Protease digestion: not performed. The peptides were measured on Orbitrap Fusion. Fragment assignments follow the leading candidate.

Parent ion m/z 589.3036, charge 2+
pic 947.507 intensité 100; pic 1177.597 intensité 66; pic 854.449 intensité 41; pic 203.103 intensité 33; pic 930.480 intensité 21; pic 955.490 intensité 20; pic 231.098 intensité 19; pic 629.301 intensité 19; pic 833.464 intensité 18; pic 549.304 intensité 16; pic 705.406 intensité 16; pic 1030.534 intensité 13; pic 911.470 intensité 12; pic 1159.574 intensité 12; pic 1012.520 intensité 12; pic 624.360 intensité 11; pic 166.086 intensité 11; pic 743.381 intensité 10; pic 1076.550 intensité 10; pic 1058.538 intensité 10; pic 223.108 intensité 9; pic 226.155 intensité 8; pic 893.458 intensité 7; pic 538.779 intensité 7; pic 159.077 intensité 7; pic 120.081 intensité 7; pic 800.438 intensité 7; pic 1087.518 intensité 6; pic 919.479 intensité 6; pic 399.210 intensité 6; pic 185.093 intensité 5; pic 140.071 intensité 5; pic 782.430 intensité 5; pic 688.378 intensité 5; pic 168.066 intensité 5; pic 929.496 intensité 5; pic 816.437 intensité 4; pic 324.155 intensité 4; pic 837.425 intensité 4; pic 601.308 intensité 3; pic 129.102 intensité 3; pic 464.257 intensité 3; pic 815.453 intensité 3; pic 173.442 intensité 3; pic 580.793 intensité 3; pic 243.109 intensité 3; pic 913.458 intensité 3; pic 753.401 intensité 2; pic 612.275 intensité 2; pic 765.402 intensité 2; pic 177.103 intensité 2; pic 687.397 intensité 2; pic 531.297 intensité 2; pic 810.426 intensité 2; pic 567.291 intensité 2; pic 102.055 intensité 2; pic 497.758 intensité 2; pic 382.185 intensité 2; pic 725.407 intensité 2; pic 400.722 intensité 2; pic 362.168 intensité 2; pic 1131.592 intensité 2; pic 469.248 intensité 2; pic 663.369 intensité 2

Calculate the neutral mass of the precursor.
1176.593 Da, found by subtracting 1.00728 from the m/z and multiplying the difference by 2.

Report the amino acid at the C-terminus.
The residue is phenylalanine (F).

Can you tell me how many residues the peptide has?
The peptide is 10 residues long.

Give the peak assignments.
y1 +F at 166.09, y2 +G at 223.11, y3 +T at 324.16, y5 +PK at 549.30, y6 +R at 705.41, y7 +Q at 833.46, y8 +N at 947.51, y9 +E at 1076.55, y9(2+) at 538.78, b2 +TE at 231.10, b5 +NQR at 629.30, b7 +PK at 854.45, b8 +T at 955.49, b9 +G at 1012.52, y5-H2O at 531.30, y6-H2O at 687.40, y6-NH3 at 688.38, y7-H2O at 815.45, y7-NH3 at 816.44, y8-H2O at 929.50, y8-NH3 at 930.48, y9-H2O at 1058.54, b5-NH3 at 612.28, b7-NH3 at 837.43, b8-H2O(2+) at 469.25, b9-H2O(2+) at 497.76, a2 at 203.10, a5 at 601.31, prec-NH3(2+) at 580.79, prec at 1177.60, internal-TG at 159.08, internal-PK at 226.16, internal-NQ at 243.11, internal-NQR at 399.21, imm(E) at 102.06, imm(F) at 120.08

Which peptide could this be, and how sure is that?
TENQRPKTGF
Estimated probability: 99%

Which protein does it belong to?
WD repeat and HMG-box DNA-binding protein 1 (WDHD1, O75717), residues 1013 to 1022.

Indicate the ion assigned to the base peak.
m/z 947.507 is labelled y8, which refers to the last 8 residues (NQRPKTGF), charge 1+.

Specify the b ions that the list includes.
b2, b5, b7, b8 and b9.

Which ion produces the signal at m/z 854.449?
What appears at m/z 854.449 is b7, namely the first 7 residues (TENQRPK), charge 1+.